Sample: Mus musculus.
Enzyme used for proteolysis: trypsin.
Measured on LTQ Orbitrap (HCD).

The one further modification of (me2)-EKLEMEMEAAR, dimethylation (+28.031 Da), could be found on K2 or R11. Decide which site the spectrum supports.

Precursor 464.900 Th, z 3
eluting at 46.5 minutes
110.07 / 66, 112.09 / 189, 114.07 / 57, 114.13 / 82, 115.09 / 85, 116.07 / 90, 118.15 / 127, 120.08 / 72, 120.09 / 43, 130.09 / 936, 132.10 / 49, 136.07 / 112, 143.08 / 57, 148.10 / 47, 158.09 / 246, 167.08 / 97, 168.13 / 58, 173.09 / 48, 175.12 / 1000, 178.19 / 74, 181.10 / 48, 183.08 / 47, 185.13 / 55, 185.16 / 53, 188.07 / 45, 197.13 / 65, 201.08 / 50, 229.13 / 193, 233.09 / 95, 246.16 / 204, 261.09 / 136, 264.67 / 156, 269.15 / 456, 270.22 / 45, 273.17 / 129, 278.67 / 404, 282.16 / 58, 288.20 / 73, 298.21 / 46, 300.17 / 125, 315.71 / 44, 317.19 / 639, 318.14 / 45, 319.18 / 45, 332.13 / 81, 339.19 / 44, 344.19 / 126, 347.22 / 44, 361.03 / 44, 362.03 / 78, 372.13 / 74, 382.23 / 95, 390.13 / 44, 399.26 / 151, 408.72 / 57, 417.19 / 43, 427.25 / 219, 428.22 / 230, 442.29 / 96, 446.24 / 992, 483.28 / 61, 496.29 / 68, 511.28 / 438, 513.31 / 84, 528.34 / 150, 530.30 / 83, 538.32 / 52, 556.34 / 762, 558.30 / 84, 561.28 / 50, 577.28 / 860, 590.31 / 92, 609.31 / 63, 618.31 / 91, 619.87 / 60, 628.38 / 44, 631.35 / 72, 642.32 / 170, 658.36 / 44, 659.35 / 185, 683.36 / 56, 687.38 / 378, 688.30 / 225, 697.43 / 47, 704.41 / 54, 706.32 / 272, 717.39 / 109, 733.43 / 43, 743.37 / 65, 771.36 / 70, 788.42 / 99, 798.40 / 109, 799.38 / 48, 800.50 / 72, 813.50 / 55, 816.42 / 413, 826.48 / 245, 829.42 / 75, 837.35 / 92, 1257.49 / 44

(me2)-EK(me2)LEMEMEAAR, with K2 as the site. Supporting ion data: y1 at 175.12, y4 at 446.24 and y5 at 577.28. Fit: K2, not R11.

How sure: 0.90
Peak annotations: 112.09 = immonium R-NH3, 115.09 = int AA-CO, 130.09 = a1, 143.08 = int AA, 158.09 = y1-NH3, 175.12 = y1, 229.13 = y2-NH3, 233.09 = int EM-CO, 246.16 = y2, 261.09 = int EM, 270.22 = int K(me2)L, 278.67 = b4^2, 300.17 = y3-NH3, 317.19 = y3, 332.13 = int MEA, 344.19 = b5^2, 399.26 = int K(me2)LE, 428.22 = y4-H2O, 446.24 = y4, 528.34 = a4, 530.30 = int K(me2)LEM, 538.32 = b4-H2O, 556.34 = b4, 577.28 = y5, 609.31 = y10-H2O^2, 618.31 = y10^2, 687.38 = b5, 706.32 = y6, 788.42 = a6, 798.40 = b6-H2O, 816.42 = b6, 837.35 = y7